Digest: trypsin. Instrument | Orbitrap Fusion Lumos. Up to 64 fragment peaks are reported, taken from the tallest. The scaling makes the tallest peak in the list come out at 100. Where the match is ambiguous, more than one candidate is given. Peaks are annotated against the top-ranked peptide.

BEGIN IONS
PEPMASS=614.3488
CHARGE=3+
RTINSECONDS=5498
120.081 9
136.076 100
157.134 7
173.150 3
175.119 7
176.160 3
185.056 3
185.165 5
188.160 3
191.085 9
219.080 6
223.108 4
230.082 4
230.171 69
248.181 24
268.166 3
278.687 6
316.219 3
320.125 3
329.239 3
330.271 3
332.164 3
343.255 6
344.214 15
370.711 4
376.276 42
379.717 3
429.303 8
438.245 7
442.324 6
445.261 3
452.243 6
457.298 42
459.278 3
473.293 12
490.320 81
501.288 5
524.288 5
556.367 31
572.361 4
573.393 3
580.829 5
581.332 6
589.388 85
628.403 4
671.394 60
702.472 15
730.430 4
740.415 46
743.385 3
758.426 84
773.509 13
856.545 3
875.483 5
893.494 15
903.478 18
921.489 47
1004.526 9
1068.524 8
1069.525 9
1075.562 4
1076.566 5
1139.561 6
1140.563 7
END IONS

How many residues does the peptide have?
12 residues long.

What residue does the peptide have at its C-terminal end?
Lysine, written K.

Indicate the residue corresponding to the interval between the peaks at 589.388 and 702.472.
Gap 113.084: leucine or isoleucine (L/I), residue mass 113.084.

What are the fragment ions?
376.276 is y1 | 490.320 is y2 | 589.388 is y3 | 702.472 is y4 | 773.509 is y5 | 344.214 is b1 | 457.298 is b2 | 556.367 is b3 | 671.394 is b4 | 758.426 is b5 | 921.489 is b6 | 1068.524 is b7 | 1139.561 is b8 | 473.293 is y2-NH3 | 572.361 is y3-NH3 | 856.545 is y6-CH4SO | 740.415 is b5-H2O | 903.478 is b6-H2O | 1004.526 is b7-CH4SO | 1075.562 is b8-CH4SO | 316.219 is a1 | 429.303 is a2 | 730.430 is a5 | 893.494 is a6 | 191.085 is int(M[Oxidation]A-CO) | 219.080 is int(M[Oxidation]A) | 332.164 is int(M[Oxidation]AI) | 136.076 is imm. Y | 230.171 is whole tag | 1069.525 is b7 isotope | 1076.566 is b8-CH4SO isotope | 1140.563 is b8 isotope

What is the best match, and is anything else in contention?
[TMT6plex]-NLVDSYM[Oxidation]AIVNK[TMT6plex]
Estimated probability: 0.99

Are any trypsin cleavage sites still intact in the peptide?
None were missed.

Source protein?
Dynamin-1 (Dnm1, P39053), residues 664 to 675.

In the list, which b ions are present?
b1, b2, b3, b4, b5, b6, b7 and b8.

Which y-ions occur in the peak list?
y1, y2, y3, y4 and y5.